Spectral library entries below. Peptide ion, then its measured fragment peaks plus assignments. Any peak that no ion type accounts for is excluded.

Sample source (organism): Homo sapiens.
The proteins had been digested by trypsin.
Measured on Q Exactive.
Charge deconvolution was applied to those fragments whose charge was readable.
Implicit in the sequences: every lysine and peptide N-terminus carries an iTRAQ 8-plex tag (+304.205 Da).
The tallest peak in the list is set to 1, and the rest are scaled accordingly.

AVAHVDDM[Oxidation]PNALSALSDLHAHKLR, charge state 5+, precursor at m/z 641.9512
(110.072, 1.000) (Imm-H)
(175.119, 0.253) (y1)
(254.149, 0.090) (int ALS-H2O)
(272.160, 0.060) (int ALS)
(283.142, 0.141) (int PNA)
(305.211, 0.286) (whole tag)
(376.246, 0.213) (b1)
(546.357, 0.164) (b3)
(683.413, 0.277) (b4)
(782.479, 0.073) (b5)
(857.571, 0.107) (y4)
(897.509, 0.098) (b6)
(928.603, 0.167) (y5)
(1012.536, 0.632) (b7)
(1065.660, 0.167) (y6)
(1095.573, 0.098) (b8-CH4SO)
(1159.569, 0.920) (b8)
(1178.744, 0.295) (y7)
(1293.758, 0.258) (y8)
(1370.664, 0.363) (b10)
(1377.706, 0.069) (b11-CH4SO)
(1380.802, 0.360) (y9)
(1441.702, 0.747) (b11)
(1493.885, 0.293) (y10)
(1564.927, 0.201) (y11)
(1623.811, 0.070) (b13-H2O)
(1651.954, 0.629) (y12)
(1765.041, 0.134) (y13)
Chance of being right: 98%

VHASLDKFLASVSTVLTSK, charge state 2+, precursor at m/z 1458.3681
(110.072, 0.217) (Imm-H)
(305.213, 0.335) (whole tag)
(404.282, 0.763) (b1)
(451.321, 0.516) (y1)
(513.348, 0.144) (a2)
(538.353, 0.418) (y2)
(541.342, 0.457) (b2)
(612.378, 0.419) (b3)
(639.400, 0.563) (y3)
(699.412, 0.148) (b4)
(752.482, 0.505) (y4)
(812.495, 0.156) (b5)
(851.545, 0.108) (y5)
(927.525, 1.000) (b6)
(952.593, 0.096) (y6)
(1039.635, 0.215) (y7)
(1225.740, 0.162) (y9)
(1296.749, 0.242) (y10)
(1409.842, 0.108) (y11)
(1449.380, 0.214) (prec-H2O^2+)
(1619.954, 0.121) (b9)
(1989.196, 0.100) (y13)
(2047.171, 0.283) (b14-H2O)
(2146.237, 0.194) (b15-H2O)
(2164.257, 0.151) (b15)
Chance of being right: 99%